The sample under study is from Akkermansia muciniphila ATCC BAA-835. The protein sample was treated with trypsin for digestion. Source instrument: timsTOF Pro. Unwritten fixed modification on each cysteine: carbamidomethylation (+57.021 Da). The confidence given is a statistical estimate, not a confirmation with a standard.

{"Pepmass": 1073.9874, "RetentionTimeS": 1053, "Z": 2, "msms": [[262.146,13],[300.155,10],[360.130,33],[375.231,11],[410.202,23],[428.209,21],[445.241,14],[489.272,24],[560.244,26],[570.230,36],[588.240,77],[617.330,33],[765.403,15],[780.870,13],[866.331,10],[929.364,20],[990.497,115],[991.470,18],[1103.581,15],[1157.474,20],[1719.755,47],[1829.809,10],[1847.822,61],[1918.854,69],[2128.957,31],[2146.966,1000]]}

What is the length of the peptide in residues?
18 residues long.

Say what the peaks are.
y_2 at 262.146, y_3 at 375.231, y_4 at 489.272, y_5 at 617.330, y_8 at 990.497, y_9 at 1103.581, y_14 at 1719.755, y_15 at 1847.822, y_16 at 1918.854, b_3 at 300.155, b_4 at 428.209, b_5 at 588.240, b_8 at 929.364, b_10 at 1157.474, y_15-H2O at 1829.809, b_4-H2O at 410.202, b_5-H2O at 570.230, a_5 at 560.244, precursor at 2146.966, int. AQC at 360.130

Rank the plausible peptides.
EVAQCPDEDIPEFQNISR [99%]

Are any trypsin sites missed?
The peptide contains none.

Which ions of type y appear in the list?
y2, y3, y4, y5, y8, y9, y14, y15 and y16.

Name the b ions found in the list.
b3, b4, b5, b8 and b10.